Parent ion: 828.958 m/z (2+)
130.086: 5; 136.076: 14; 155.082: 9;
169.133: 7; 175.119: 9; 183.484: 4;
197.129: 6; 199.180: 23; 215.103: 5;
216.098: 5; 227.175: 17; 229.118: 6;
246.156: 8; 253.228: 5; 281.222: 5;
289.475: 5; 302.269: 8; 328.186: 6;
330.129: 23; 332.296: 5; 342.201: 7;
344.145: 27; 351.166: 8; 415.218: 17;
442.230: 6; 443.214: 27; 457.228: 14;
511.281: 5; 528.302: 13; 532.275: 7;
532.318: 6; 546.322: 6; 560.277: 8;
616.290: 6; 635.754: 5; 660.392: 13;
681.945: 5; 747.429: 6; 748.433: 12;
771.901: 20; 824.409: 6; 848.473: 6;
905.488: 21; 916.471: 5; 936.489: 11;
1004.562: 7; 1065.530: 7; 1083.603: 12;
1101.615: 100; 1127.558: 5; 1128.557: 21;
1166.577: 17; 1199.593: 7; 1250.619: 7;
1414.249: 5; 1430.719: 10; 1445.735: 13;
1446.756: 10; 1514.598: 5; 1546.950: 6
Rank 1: ILDDVPVGTSPTTTLK - near certain, 99%
Modifications: none; Chemical formula: C73H125N17O26; Intensity explained: 48%; Cleavages seen: 9 of 15; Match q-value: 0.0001; Source protein: Protein RRP5 homolog (Pdcd11, Q6NS46); Taxon: Mus musculus
Peak identities: 1101.615 is y11, 443.214 is int LDDV, 344.145 is int LDD, 330.129 is int DDV, 199.180 is a2, 905.488 is y9, 227.175 is b2, 457.228 is b4, 660.392 is y6, 1083.603 is y11-H2O, 1430.719 is y14, 342.201 is b3, 1004.562 is y10, 442.230 is int PVGTS, 848.473 is y8, 747.429 is y7, 130.086 is y1-NH3

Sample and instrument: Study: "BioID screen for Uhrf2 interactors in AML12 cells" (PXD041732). Sample from Mus musculus. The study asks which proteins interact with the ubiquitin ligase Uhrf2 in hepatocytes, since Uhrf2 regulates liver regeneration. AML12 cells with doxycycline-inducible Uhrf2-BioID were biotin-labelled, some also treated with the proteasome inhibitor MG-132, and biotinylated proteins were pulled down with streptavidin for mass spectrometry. The sample: strain: AML12; material: hepatocyte cell line cells; genotype: doxycycline-inducible Uhrf2-BioID; treatment: doxycycline + MG-132; dose: doxycycline 10 ug/ml, MG-132 5 uM; medium: DMEM, 10% FBS, 1% penicillin/streptomycin, 50 uM biotin; extract: streptavidin pull-down of biotinylated proteins. Protein cleavage by trypsin. Spectra from Q Exactive HF.